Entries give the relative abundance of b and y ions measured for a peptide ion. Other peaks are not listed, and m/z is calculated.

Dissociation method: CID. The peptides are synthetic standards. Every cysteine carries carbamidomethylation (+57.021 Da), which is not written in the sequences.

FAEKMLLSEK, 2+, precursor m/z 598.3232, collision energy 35
* 219.113 16 b2
* 276.155 4 y2
* 348.155 10 b3
* 363.187 27 y3
* 424.749 7 y7++
* 460.749 1 b8++
* 476.250 29 b4
* 489.270 27 y8++
* 525.270 42 b9++
* 589.356 100 y5
* 607.291 8 b5
* 720.375 88 b6
* 833.459 28 b7
* 848.491 43 y7
* 920.491 8 b8
* 977.534 38 y8
* 1048.571 7 y9
* 1049.534 20 b9

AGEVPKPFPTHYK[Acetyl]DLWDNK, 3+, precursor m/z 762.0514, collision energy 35
* 258.108 6 b3
* 261.156 8 y2
* 357.177 4 b4
* 376.183 3 y3
* 413.727 1 b8++
* 454.230 3 b5
* 462.253 2 b9++
* 512.777 1 b10++
* 562.262 9 y4
* 581.306 5 b11++
* 582.325 2 b6
* 630.804 6 y9++
* 662.838 2 b12++
* 675.346 13 y5
* 679.377 1 b7
* 681.328 3 y10++
* 729.854 18 y11++
* 747.891 12 b13++
* 790.373 7 y6
* 803.388 4 y12++
* 805.404 24 b14++
* 826.446 5 b8
* 851.915 30 y13++
* 861.946 16 b15++
* 915.962 9 y14++
* 923.499 4 b9
* 954.986 18 b16++
* 960.479 9 y7
* 964.489 100 y15++
* 1012.499 56 b17++
* 1014.023 9 y16++
* 1024.546 5 b10
* 1069.521 17 b18++
* 1078.544 4 y17++
* 1107.055 2 y18++
* 1123.542 15 y8
* 1161.605 5 b11
* 1260.601 2 y9
* 1458.701 3 y11

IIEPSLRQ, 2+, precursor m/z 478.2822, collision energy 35
* 147.076 3 y1
* 227.175 45 b2
* 252.150 2 y4++
* 300.677 4 y5++
* 303.178 8 y2
* 356.218 50 b3
* 365.198 14 y6++
* 416.262 2 y3
* 421.740 3 y7++
* 503.294 4 y4
* 600.346 100 y5
* 729.389 80 y6
* 809.488 5 b7
* 842.473 2 y7

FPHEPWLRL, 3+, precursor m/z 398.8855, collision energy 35
* 245.128 2 b2
* 256.119 7 b4++
* 288.203 18 y2
* 304.645 4 b5++
* 342.713 47 y5++
* 382.187 7 b3
* 401.287 9 y3
* 475.764 6 y7++
* 511.230 10 b4
* 524.290 100 y8++
* 532.277 2 b8++
* 587.366 6 y4
* 608.283 1 b5
* 684.419 9 y5
* 813.462 2 y6

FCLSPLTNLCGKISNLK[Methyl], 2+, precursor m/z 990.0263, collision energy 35
* 308.106 13 b2
* 388.255 2 y3
* 421.190 4 b3
* 475.287 18 y4
* 508.222 7 b4
* 588.372 11 y5
* 605.275 2 b5
* 631.350 8 y11++
* 687.892 4 y12++
* 696.344 2 b12++
* 716.466 3 y6
* 718.359 11 b6
* 736.419 100 y13++
* 773.488 25 y7
* 779.935 48 y14++
* 796.402 2 b14++
* 819.407 5 b7
* 836.477 18 y15++
* 853.424 2 b15++
* 909.966 5 b16++
* 916.492 22 y16++
* 933.519 45 y8
* 1046.603 27 y9
* 1160.646 30 y10
* 1206.565 3 b10
* 1261.693 33 y11
* 1263.586 4 b11
* 1374.777 7 y12
* 1391.681 6 b12
* 1471.830 68 y13
* 1504.765 13 b13
* 1558.862 16 y14
* 1671.946 6 y15
* 1705.840 3 b15
* 1818.924 3 b16

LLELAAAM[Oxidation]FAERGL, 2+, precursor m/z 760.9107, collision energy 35
* 227.175 1 b2
* 345.224 8 y3
* 356.218 4 b3
* 469.302 3 b4
* 474.267 14 y4
* 540.339 7 b5
* 545.304 8 y5
* 583.305 3 y11++
* 611.376 10 b6
* 647.827 4 y12++
* 666.853 100 b12++
* 682.413 9 b7
* 692.373 10 y6
* 695.363 94 b13++
* 704.369 4 y13++
* 829.449 7 b8
* 839.408 11 y7
* 910.445 15 y8
* 976.517 9 b9
* 981.482 18 y9
* 1047.554 18 b10
* 1052.519 11 y10
* 1165.603 3 y11
* 1176.597 11 b11
* 1294.646 2 y12
* 1389.719 2 b13

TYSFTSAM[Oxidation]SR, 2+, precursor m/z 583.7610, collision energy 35
* 175.119 6 y1
* 262.151 18 y2
* 265.118 2 b2
* 284.131 3 y5++
* 334.655 46 y6++
* 352.150 19 b3
* 408.189 5 y7++
* 409.186 31 y3
* 451.705 4 y8++
* 480.223 59 y4
* 499.219 44 b4
* 533.237 4 y9++
* 567.255 100 y5
* 600.266 17 b5
* 668.303 96 y6
* 687.298 10 b6
* 758.336 7 b7
* 815.372 70 y7
* 902.404 1 y8
* 905.371 8 b8
* 992.403 7 b9

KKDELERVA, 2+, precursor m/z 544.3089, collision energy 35
* 257.197 7 b2
* 345.224 15 y3
* 372.224 15 b3
* 416.214 3 y7++
* 450.251 22 b7++
* 474.267 12 y4
* 480.261 100 y8++
* 499.785 50 b8++
* 501.267 10 b4
* 587.351 22 y5
* 614.351 7 b5
* 716.394 35 y6
* 743.393 8 b6
* 831.421 100 y7
* 959.516 37 y8